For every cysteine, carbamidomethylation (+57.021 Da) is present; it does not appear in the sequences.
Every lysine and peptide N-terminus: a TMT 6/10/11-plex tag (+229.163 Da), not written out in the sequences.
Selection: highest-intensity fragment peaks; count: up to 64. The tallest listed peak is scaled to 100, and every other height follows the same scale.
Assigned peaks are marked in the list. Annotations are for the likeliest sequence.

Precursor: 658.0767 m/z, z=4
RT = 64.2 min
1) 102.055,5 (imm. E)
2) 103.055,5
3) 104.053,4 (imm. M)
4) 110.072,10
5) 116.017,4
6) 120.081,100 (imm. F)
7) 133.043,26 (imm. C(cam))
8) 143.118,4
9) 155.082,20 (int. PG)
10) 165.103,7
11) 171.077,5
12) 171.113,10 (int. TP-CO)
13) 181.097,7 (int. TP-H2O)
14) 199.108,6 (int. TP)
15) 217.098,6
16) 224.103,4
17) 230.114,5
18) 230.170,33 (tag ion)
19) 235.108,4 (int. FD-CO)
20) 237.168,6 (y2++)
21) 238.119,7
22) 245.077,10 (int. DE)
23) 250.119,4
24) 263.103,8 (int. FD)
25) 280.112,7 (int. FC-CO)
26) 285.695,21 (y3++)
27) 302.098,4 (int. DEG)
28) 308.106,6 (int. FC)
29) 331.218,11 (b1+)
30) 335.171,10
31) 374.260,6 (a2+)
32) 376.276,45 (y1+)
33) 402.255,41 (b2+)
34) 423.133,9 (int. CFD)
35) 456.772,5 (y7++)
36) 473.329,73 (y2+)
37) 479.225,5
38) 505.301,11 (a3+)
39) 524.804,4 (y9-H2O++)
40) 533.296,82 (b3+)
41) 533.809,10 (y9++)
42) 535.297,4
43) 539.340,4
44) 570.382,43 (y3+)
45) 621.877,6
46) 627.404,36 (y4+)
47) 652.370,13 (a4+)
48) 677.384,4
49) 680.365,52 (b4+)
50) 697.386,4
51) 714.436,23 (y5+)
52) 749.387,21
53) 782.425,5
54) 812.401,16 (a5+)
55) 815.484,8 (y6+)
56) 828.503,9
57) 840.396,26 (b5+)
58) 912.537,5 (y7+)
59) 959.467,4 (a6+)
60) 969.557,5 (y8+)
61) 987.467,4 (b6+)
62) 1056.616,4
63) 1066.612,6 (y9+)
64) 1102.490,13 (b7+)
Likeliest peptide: TAMFCFDEGSSTPGPTSGPPK
Confidence in the match: 0.99
Not ruled out: n/a
Molecular formula: C109[13C]8H179N25[15N]2O37S2
Monoisotopic mass: 2628.2606 Da
Matched intensity: 86%
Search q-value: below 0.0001
Source protein: Synaptopodin 2-like protein (Synpo2l, Q8BWB1)
Species: Mus musculus
Neutral mass: 2628.278 Da

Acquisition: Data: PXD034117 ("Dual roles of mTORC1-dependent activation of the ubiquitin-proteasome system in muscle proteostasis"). The sample originates from Mus musculus. Experimental condition: material: skeletal muscle. The digest was prepared with trypsin. Instrument: Q Exactive HF.